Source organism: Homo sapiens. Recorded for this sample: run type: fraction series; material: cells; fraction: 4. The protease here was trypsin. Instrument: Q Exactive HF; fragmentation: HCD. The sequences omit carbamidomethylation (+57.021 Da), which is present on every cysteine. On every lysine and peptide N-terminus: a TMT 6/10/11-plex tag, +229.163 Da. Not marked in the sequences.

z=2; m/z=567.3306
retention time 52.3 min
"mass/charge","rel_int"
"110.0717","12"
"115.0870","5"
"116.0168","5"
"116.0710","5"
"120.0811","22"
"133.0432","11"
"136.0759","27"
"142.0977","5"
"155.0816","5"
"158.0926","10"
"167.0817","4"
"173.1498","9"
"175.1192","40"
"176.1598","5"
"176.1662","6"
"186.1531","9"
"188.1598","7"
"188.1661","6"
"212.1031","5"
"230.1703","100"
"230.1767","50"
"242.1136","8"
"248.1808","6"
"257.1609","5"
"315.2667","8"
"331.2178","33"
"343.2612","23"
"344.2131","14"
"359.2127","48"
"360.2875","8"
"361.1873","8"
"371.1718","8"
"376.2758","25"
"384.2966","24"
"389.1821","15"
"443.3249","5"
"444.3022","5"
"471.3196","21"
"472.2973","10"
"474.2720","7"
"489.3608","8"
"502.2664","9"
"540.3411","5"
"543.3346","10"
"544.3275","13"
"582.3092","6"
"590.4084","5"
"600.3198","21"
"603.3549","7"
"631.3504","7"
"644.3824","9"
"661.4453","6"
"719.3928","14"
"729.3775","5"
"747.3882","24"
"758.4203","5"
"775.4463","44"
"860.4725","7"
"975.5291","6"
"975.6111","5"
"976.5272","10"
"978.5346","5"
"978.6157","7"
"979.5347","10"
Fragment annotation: 230.1703: tag ion; 359.2127: b1; 775.4463: y7; 175.1192: y1; 331.2178: a1; 747.3882: b5; 120.0811: Imm-F; 600.3198: b4; 389.1821: int. PGSF; 719.3928: a5; 158.0926: y1-NH3; 502.2664: int. PGSFI; 242.1136: int. PGS; 860.4725: b6; 582.3092: b4-H2O; 257.1609: y2-NH3; 758.4203: y7-NH3; 729.3775: b5-H2O
Best match: EPGSFIVR
Probability correct: 99%
Molecular formula: C49[13C]4H85N12[15N]O14
Share of listed intensity explained: 47%
Source protein: Tensin-3 (TNS3, Q68CZ2)
Location: 1190-1197
Measured neutral mass: 1132.647 Da
Order not shown by the fragments: P2-S4